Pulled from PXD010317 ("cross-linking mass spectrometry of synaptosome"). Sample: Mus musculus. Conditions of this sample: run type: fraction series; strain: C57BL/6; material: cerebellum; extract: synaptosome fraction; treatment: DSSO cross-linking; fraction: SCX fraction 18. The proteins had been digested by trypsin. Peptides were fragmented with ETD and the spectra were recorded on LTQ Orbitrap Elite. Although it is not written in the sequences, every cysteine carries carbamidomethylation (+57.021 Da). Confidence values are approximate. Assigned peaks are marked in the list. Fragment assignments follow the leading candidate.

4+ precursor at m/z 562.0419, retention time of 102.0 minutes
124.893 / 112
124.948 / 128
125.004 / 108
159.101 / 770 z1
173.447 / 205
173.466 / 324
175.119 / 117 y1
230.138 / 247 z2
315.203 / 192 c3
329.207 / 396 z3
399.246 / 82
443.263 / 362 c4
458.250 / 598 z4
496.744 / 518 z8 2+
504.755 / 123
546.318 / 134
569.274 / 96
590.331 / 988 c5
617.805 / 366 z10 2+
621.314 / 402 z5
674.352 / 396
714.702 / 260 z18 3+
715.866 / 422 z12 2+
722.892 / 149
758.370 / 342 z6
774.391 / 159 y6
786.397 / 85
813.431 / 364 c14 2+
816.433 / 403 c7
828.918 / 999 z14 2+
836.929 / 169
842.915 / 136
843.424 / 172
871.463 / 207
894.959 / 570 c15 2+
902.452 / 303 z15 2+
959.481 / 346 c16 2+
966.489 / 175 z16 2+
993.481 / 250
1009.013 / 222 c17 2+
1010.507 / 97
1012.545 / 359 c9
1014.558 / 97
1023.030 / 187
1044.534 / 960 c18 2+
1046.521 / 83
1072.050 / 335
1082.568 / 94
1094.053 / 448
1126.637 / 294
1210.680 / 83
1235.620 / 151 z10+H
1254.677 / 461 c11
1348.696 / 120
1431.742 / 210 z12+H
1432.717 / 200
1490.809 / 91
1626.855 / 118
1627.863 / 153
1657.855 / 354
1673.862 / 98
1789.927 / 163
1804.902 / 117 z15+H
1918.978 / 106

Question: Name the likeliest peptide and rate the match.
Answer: SLPQFEPVPLEHPHYEVAR (prob. 0.98)

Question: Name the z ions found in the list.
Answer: z1, z2, z3, z4, z5, z6, z8, z10, z12, z14, z15, z16 and z18.

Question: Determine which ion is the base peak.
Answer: Peak m/z 828.918 -> z14 2+: the last 14 residues (EPVPLEHPHYEVAR), charge 2+.

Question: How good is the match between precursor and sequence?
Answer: m/z calculated: 562.0405. Resulting error: +2.6 ppm.

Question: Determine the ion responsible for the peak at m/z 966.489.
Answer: m/z 966.489, ion z16 2+, the last 16 residues (QFEPVPLEHPHYEVAR), charge 2+.